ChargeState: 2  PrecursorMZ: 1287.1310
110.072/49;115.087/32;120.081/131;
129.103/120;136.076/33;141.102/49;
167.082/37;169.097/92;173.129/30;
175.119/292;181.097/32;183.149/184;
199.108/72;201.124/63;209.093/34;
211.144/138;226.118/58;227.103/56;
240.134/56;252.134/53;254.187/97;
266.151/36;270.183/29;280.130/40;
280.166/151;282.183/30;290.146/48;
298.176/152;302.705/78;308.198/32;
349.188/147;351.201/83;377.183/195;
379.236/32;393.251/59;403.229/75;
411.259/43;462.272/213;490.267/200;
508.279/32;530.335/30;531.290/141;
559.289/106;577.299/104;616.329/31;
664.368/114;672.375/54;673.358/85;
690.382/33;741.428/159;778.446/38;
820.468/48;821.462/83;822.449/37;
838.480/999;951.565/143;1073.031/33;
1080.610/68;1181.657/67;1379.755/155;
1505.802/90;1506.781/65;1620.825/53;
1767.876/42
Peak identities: 175.119 (y1), 290.146 (y2), 403.229 (y3), 531.290 (y4), 741.428 (y6), 838.480 (y7), 951.565 (y8), 1080.610 (y9), 1181.657 (y10), 1379.755 (y12), 690.382 (y12^2+), 227.103 (b2), 508.279 (b5), 820.468 (y7-18), 1505.802 (y14-98), 1620.825 (y15-98), 209.093 (b2-18), 280.130 (b3-18), 377.183 (b4-18), 490.267 (b5-18), 577.299 (b6-18), 199.108 (a2), 141.102 (int. PA-28), 169.097 (int. PA), 173.129 (int. LS-28), 183.149 (int. PL-28), 201.124 (int. LS), 211.144 (int. PL), 266.151 (int. PAP), 280.166 (int. PLS-18), 282.183 (int. APL), 298.176 (int. PLS), 308.198 (int. LPP), 379.236 (int. PAPL), 411.259 (int. PLSL), 664.368 (int. PPIQLD), 673.358 (int. PLSLFD), 120.081 (imm. F)
Peptide call: EPAPLSLFDGS(+79.97)PTTELPPIQLDR
Chance of being right: 0.99
Competing matches: none close
Precursor mass error: +0.5 ppm
Source protein: Transcription factor ccg-8 (ccg-8, Q01306)
Observed mass: 2572.247 Da

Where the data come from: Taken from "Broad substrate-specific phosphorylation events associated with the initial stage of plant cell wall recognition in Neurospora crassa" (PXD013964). The sample material stems from Neurospora crassa. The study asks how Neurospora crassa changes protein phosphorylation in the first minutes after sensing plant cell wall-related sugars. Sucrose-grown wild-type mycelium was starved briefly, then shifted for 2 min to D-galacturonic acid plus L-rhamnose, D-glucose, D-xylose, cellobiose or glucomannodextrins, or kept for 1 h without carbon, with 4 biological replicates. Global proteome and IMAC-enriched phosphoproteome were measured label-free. Recorded for this sample: strain: FGSC 2489; genotype: wild type; medium: Vogel's salts, pre-grown on 2% sucrose; treatment: cellobiose; dose: 0.5%; time: 2 minute; extract: IMAC phosphopeptide enrichment. Proteins were subjected to digestion with trypsin. The instrument used was Q Exactive.